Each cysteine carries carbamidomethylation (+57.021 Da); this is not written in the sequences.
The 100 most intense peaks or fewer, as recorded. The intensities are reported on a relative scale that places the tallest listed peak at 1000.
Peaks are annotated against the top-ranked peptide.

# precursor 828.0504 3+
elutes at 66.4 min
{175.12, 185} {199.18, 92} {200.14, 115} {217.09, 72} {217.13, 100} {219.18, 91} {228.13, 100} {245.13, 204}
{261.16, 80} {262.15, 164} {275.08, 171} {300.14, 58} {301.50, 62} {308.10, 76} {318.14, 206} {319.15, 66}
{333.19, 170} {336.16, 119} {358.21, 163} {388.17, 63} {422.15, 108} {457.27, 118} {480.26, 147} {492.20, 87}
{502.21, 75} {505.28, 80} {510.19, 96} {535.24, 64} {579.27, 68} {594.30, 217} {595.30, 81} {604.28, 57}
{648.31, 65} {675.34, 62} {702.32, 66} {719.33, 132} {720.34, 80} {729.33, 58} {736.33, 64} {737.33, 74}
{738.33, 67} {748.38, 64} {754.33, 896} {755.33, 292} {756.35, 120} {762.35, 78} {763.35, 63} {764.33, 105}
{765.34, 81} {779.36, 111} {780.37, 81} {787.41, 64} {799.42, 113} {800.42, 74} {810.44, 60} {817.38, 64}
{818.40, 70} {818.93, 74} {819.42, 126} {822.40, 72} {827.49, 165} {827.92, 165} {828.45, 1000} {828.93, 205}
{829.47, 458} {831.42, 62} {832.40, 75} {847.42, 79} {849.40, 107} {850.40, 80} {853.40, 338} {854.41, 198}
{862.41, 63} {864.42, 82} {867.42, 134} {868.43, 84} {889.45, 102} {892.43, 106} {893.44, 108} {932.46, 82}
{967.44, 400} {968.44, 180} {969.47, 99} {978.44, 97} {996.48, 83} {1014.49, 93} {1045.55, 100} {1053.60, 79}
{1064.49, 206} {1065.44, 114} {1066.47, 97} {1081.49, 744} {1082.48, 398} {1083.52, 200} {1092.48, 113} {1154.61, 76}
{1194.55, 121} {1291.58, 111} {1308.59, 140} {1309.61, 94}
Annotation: no assignments
Possible identities: no confident match
Neutral mass: 2481.129 Da

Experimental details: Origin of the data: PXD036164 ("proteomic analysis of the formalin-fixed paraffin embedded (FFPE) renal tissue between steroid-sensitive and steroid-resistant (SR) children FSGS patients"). The sample is from Homo sapiens. Sample conditions: material: kidney biopsy, formalin-fixed paraffin-embedded; clinical group: focal segmental glomerulosclerosis (children). Peptides were generated by digestion with trypsin. Instrument used: Q Exactive HF. Fragmentation used: HCD.